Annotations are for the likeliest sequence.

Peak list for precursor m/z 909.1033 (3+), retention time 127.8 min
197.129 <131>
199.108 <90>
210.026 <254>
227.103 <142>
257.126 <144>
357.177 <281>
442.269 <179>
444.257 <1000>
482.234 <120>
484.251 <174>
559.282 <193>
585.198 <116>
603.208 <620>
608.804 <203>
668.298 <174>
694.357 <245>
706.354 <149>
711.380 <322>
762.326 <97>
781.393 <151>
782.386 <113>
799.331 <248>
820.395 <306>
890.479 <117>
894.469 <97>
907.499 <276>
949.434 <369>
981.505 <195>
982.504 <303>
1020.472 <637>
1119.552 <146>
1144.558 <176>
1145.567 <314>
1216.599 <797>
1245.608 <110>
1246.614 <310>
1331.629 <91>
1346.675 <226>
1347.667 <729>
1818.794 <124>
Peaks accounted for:
mz,ion
197.129,PV internal
199.108,PT internal
227.103,PE internal
257.126,b3
444.257,y4
484.251,b5
559.282,y5
603.208,PEGCTD internal
608.804,y11^2
694.357,b7-NH3
706.354,y6
711.380,b7
820.395,y7
890.479,b9-NH3
907.499,b9
949.434,y8
1020.472,y9
1119.552,y10
1216.599,y11
1331.629,y12
1818.794,y17
Putative IDs:
1) GAQQVNLPVPEGCTDPVAENFDPTAR | 0.99
Formula: C116H181N33O41S | Monoisotopic mass: 2724.2813 Da | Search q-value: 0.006 | Protein match: Ribulose bisphosphate carboxylase/oxygenase activase, chloroplastic (RCA, P10896) | Taxon: Arabidopsis thaliana | Observed mass: 2724.288 Da

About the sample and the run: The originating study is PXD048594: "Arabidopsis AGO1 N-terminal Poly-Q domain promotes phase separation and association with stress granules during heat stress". This one is from Arabidopsis thaliana. Experimental condition: material: seedlings, GFP immunoprecipitate. Digestion protease: trypsin. Spectrometer: Q Exactive Plus.